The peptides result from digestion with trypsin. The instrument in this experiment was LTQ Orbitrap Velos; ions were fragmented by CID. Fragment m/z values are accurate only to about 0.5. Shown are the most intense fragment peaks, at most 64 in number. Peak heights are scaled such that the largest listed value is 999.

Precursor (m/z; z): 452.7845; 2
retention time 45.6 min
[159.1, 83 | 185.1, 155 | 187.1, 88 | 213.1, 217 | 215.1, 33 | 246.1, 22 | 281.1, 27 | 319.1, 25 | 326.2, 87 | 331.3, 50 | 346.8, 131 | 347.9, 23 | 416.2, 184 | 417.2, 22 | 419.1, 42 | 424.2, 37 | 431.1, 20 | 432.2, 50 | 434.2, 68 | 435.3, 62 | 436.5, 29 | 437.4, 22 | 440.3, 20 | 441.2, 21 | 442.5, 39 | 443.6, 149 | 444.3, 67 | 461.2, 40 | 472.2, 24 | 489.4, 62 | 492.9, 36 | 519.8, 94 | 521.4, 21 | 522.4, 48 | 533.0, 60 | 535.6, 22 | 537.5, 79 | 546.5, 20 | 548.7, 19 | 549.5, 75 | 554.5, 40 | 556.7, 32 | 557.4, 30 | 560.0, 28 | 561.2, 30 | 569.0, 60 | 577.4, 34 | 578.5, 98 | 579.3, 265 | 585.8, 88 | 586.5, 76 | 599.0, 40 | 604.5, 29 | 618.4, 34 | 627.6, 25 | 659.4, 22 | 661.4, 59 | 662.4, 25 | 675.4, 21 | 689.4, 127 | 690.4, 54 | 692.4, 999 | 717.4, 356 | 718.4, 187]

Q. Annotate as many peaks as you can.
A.
- 185.1: a(2)
- 213.1: b(2)
- 246.1: y(2)
- 326.2: b(3)
- 346.8: y(6)^2+
- 416.2: y(4)
- 417.2: y(4) iso1
- 489.4: b(4)
- 579.3: y(5)
- 659.4: b(6)
- 692.4: y(6)

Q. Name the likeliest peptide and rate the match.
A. LVLYGLAR (0.99)

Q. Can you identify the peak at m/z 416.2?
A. The signal at m/z 416.2 is annotated y(4): the last 4 residues (GLAR), charge 1+.

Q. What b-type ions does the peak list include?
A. b2, b3, b4 and b6.

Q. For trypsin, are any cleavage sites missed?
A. It has none.